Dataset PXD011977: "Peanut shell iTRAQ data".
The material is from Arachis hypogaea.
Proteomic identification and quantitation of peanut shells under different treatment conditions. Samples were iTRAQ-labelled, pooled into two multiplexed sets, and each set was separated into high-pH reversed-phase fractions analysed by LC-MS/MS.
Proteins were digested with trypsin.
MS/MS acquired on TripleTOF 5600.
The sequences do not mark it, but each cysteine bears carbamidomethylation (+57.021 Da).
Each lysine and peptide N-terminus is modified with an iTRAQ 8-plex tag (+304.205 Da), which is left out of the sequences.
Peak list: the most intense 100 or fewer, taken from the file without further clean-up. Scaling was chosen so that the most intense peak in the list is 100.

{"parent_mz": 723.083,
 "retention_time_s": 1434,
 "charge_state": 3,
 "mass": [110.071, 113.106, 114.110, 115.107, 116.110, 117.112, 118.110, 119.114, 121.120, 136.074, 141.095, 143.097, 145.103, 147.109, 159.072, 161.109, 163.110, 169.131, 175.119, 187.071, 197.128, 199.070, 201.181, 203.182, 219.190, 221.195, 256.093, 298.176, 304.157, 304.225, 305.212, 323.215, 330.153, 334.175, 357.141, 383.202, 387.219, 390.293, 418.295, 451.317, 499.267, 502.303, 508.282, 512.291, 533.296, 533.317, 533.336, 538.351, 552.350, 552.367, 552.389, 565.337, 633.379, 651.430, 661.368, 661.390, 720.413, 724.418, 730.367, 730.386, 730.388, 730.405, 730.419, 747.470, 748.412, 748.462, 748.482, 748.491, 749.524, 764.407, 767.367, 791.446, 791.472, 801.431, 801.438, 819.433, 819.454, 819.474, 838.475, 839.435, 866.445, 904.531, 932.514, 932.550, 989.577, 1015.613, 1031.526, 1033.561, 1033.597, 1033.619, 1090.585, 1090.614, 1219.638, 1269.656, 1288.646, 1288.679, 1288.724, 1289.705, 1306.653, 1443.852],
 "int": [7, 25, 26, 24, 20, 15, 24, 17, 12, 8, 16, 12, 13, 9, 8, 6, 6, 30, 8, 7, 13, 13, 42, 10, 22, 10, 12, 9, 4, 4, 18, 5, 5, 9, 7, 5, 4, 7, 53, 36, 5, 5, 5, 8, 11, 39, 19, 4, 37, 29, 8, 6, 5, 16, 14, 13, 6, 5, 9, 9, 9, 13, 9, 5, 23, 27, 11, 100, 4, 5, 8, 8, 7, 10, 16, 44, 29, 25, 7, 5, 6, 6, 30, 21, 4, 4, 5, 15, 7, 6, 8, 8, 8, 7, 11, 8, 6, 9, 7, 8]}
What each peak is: 748.491 (y4), 418.295 (b1), 533.317 (b2), 451.317 (y1), 552.367 (y2), 819.454 (b5), 114.110 (tag reporter), 113.106 (tag reporter), 115.107 (tag reporter), 118.110 (tag reporter), 748.412 (b4), 932.550 (b6), 116.110 (tag reporter), 305.212 (tag ion), 119.114 (tag reporter), 801.438 (b5-H2O), 651.430 (y3), 117.112 (tag reporter), 661.390 (b3), 730.405 (b4-H2O), 121.120 (tag reporter), 298.176 (int(SLP)), 1090.614 (b8), 1219.638 (b9), 1288.679 (b10-H2O), 1306.653 (b10), 1033.597 (b7), 633.379 (a3)
Proposed sequence: IDQSALTGESLPVTK, 99%
Modifications: only the fixed ones
Elemental formula: C81[13C]14H163N23[15N]2O31
Calculated monoisotopic mass: 2166.2357 Da
Share of listed intensity explained: 45%
Bond coverage: 14 of 14
Observed mass: 2166.227 Da
Order not fixed by the main ion series: none